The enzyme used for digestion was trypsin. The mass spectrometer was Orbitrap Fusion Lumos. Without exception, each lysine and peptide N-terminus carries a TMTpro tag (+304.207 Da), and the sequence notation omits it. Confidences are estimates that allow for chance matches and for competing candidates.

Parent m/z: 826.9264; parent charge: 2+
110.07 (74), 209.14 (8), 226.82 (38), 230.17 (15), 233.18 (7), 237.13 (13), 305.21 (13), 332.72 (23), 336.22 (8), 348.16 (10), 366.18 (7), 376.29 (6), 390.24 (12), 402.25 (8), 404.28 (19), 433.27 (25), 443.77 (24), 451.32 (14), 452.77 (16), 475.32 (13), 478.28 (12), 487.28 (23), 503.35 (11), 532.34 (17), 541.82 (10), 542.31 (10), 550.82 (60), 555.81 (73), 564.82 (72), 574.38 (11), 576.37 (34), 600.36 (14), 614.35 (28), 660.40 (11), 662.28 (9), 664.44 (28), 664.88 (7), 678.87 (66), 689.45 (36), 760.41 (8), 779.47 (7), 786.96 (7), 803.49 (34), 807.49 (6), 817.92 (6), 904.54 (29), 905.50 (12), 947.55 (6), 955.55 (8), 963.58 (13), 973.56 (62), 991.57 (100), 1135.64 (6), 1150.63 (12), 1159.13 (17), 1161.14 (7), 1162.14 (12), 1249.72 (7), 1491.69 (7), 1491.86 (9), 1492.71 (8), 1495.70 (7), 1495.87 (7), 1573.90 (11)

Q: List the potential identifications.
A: GITINTSHVEYD
Reliability: 0.99
Lower-ranked matches: nothing close

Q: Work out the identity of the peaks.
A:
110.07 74 imm(H)
209.14 8 int. HV-CO
226.82 38 ?
230.17 15 ?
233.18 7 ?
237.13 13 int. HV
305.21 13 tag ion
332.72 23 ?
336.22 8 ?
348.16 10 int. HVE-H2O
366.18 7 int. HVE
376.29 6 ?
390.24 12 ?
402.25 8 ?
404.28 19 ?
433.27 25 ?
443.77 24 ?
451.32 14 ?
452.77 16 ?
475.32 13 b2
478.28 12 ?
487.28 23 ?
503.35 11 ?
532.34 17 ?
541.82 10 ?
542.31 10 ?
550.82 60 ?
555.81 73 b8-H2O^2+
564.82 72 b8^2+
574.38 11 ?
576.37 34 b3
600.36 14 ?
614.35 28 b9^2+
660.40 11 ?
662.28 9 y5
664.44 28 ?
664.88 7 ?
678.87 66 b10^2+
689.45 36 b4
760.41 8 b11^2+
779.47 7 ?
786.96 7 ?
803.49 34 b5
807.49 6 ?
817.92 6 parent-H2O^2+
904.54 29 b6
905.50 12 ?
947.55 6 ?
955.55 8 ?
963.58 13 a7
973.56 62 b7-H2O
991.57 100 b7
1135.64 6 ?
1150.63 12 ?
1159.13 17 ?
1161.14 7 ?
1162.14 12 ?
1249.72 7 ?
1491.69 7 ?
1491.86 9 ?
1492.71 8 ?
1495.70 7 ?
1495.87 7 ?
1573.90 11 ?

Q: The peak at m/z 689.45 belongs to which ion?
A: The signal at m/z 689.45 corresponds to b4, namely the first 4 residues (GITI), charge 1+.

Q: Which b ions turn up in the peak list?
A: b2, b3, b4, b5, b6, b7, b8, b9, b10 and b11.